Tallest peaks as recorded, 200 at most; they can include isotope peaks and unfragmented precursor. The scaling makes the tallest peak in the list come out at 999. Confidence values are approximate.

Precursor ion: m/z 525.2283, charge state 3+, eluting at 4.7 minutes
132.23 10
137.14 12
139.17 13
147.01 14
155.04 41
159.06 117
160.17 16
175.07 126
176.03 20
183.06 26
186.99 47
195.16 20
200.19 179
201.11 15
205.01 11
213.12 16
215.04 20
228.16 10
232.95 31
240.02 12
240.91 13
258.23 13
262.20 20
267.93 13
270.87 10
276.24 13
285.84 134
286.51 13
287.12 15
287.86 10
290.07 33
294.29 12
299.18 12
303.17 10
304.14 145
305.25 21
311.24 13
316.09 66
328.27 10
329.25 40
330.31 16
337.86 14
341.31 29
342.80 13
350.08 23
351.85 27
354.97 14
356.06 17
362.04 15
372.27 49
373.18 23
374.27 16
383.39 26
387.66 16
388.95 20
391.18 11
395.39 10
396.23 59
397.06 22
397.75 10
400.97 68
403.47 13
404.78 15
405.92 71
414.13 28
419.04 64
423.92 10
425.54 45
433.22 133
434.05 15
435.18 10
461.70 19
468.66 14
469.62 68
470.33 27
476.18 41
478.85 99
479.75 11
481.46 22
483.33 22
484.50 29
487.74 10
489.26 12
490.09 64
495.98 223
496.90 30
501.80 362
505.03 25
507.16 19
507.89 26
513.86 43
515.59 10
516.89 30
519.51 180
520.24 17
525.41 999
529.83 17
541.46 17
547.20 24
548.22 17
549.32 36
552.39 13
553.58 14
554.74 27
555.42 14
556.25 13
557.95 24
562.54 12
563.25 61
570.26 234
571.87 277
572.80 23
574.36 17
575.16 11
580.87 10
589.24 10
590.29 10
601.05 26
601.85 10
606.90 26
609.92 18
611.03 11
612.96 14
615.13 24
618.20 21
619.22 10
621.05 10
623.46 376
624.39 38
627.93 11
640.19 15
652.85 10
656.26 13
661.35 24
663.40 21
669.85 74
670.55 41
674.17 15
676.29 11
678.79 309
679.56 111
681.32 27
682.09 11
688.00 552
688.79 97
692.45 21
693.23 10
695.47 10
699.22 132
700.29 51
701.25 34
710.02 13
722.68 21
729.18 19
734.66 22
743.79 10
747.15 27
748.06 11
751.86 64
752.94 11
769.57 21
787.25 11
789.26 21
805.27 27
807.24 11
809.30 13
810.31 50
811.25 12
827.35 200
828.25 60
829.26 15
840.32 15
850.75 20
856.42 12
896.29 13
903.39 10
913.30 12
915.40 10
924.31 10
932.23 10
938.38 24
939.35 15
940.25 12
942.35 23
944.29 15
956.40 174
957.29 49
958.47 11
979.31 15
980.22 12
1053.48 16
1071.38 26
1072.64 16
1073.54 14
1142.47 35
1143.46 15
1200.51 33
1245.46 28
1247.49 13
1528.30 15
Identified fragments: 175.07 y1 +R; 304.14 y2 +E; 433.22 y3 +E; 570.26 y4 +H; 285.84 y4^2+; 699.22 y5 +E; 827.35 y6 +Q; 956.40 y7 +E; 478.85 y7^2+; 1142.47 y8 +W; 571.87 y8^2+; 1245.46 y9 +C; 623.46 y9^2+; 688.00 y10^2+ +E; 751.86 y11^2+ +K; 501.80 y11^3+; 200.19 b2 +AK; 329.25 b3 +E; 618.20 b5 +CW; 681.32 y5-18; 810.31 y6-17; 469.62 y7-18^2+; 678.79 y10-18^2+; 519.51 precursor-18^3+; 159.06 immonium W; 434.05 y3 13C; 619.22 b5 13C; 811.25 y6-17 13C; 828.25 y6 13C; 957.29 y7 13C; 1143.46 y8 13C
Peptide call: AKECWEQEHEER
Estimated confidence: confident
Modifications: none; Share of listed intensity explained: 47%; Protein match: Troponin I, slow skeletal muscle (TNNI1, P19237); Order taken from the database: none

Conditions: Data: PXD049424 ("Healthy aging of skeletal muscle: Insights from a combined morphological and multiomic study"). The sample comes from Homo sapiens. Sample details: material: skeletal muscle biopsy; clinical group: healthy (no neuromuscular disorder); extract: whole tissue protein lysate, tryptic digest. The proteins underwent trypsin digestion. How were the spectra acquired? On Orbitrap Fusion Lumos, using HCD. Fragment tolerance: 0.5 m/z.